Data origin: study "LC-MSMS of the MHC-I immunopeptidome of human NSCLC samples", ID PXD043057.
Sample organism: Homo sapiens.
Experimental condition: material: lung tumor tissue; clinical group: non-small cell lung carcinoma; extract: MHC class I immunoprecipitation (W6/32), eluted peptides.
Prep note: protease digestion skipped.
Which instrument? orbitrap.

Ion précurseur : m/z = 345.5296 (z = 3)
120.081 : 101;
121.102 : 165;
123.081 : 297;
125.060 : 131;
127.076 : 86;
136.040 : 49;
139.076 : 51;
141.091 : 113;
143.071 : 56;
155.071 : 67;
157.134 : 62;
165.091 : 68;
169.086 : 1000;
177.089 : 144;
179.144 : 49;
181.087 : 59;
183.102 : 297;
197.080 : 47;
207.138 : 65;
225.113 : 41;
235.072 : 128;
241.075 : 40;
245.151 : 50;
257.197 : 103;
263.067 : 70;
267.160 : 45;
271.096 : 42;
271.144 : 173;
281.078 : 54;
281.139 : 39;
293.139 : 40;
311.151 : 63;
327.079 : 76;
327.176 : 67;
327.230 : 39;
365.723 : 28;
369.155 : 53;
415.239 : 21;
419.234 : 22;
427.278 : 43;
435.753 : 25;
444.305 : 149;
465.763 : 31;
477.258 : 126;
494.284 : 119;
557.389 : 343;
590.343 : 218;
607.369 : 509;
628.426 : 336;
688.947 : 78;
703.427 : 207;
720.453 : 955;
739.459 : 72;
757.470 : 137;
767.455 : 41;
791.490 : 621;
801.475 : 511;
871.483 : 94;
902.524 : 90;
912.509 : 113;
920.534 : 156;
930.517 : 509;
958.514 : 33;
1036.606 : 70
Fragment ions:
m/z 494.28: y3
m/z 607.37: y4
m/z 720.45: y5
m/z 791.49: y6
m/z 920.53: y7
m/z 477.26: y3-NH3
m/z 590.34: y4-NH3
m/z 703.43: y5-NH3
m/z 902.52: y7-H2O
Rank 1: NEALIRRY, 0.99
Mods: none
Matched intensity: 31%
Bonds covered: 5 of 7
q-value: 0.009
Precursor neutral mass: 1033.567 Da
Order not fixed by the main ion series: R6-Y8